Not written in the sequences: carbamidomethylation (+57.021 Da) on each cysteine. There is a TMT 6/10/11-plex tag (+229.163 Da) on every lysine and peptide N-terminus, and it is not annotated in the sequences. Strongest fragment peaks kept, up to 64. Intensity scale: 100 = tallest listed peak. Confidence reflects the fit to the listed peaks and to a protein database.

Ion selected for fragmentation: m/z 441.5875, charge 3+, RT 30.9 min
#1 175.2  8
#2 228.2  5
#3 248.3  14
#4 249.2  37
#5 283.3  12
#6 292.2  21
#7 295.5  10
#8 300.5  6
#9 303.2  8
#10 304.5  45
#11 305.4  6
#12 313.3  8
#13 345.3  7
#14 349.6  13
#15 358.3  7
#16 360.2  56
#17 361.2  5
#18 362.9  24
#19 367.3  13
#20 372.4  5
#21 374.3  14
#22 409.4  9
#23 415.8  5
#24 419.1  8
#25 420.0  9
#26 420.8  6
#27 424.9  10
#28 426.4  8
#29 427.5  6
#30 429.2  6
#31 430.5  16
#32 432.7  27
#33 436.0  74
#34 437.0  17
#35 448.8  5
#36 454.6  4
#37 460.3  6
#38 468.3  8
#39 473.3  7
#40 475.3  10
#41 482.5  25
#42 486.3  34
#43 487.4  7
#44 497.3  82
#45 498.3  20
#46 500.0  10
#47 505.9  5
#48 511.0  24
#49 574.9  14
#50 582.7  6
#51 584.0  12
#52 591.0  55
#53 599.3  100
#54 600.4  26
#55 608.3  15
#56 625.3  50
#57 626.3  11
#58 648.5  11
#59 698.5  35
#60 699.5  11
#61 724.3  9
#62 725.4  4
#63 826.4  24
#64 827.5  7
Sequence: QAGLVQHGQR (prob. 0.99)
Mods: only the fixed ones; Formula: C53[13C]4H96N19[15N]O16; Precursor mass error: -0.8 ppm; Neutral mass: 1321.741 Da
Fragment annotation: 175.2 y(1), 249.2 y(4) 2+, 303.2 y(2), 313.3 y(5) 2+, 358.3 b(1), 360.2 y(3), 361.2 y(3) isotope, 362.9 y(6) 2+, 429.2 b(2), 436.0 prec-H2O 3+, 468.3 b(3)-H2O, 473.3 b(7)-H2O 2+, 482.5 b(7) 2+, 486.3 b(3), 487.4 b(3) isotope, 497.3 y(4), 498.3 y(4) isotope, 511.0 b(8) 2+, 574.9 b(9) 2+, 599.3 b(4), 600.4 b(4) isotope, 608.3 y(5)-NH3, 625.3 y(5), 626.3 y(5) isotope, 698.5 b(5), 699.5 b(5) isotope, 724.3 y(6), 725.4 y(6) isotope, 826.4 b(6), 827.5 b(6) isotope

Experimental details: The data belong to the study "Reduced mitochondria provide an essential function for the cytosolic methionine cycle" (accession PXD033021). Source organism: Paratrimastix pyriformis. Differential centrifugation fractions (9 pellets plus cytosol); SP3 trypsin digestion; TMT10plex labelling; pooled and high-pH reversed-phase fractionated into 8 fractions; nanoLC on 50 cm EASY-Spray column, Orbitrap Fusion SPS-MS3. The sample: material: cells; tmt channels: differential centrifugation subcellular fractions (LOPIT). Digestion protease: trypsin. Spectra were recorded on Orbitrap Fusion using CID fragmentation. Fragment masses are of low resolution, good to about 0.5 m/z.